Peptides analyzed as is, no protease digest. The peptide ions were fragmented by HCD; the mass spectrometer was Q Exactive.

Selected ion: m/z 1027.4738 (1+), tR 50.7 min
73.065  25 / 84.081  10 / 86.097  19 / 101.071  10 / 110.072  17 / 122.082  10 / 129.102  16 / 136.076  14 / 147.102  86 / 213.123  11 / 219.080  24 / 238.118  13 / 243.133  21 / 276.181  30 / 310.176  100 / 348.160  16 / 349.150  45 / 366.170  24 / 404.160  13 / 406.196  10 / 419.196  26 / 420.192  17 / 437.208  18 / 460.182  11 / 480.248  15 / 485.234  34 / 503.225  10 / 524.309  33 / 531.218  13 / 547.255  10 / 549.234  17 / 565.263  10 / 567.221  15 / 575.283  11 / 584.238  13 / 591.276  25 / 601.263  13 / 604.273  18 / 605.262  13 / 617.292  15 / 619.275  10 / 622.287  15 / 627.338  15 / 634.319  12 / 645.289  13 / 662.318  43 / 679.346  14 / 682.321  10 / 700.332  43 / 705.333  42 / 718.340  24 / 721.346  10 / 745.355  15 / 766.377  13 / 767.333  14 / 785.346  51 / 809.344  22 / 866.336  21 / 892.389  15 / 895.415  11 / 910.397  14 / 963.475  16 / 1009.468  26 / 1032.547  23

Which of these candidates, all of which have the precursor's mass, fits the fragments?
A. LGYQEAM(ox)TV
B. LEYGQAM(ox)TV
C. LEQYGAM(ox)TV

Option B.

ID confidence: secure
Peak assignments: 86.097: immonium L/I, 101.071: immonium Q, 136.076: immonium Y, 243.133: b2, 348.160: y3-H2O, 349.150: internal YGQ, 366.170: y3, 404.160: internal GQAM(ox), 406.196: b3, 419.196: y4-H2O, 437.208: y4, 547.255: y5-H2O, 565.263: y5, 591.276: b5, 604.273: y6-H2O, 605.262: y6-NH3, 622.287: y6, 634.319: a6, 645.289: b6-NH3, 662.318: b6, 721.346: y7-CH4SO, 745.355: b7-CH4SO, 767.333: y7-H2O, 785.346: y7, 809.344: b7, 892.389: b8-H2O, 910.397: b8, 963.475: precursor-CH4SO, 1009.468: precursor-H2O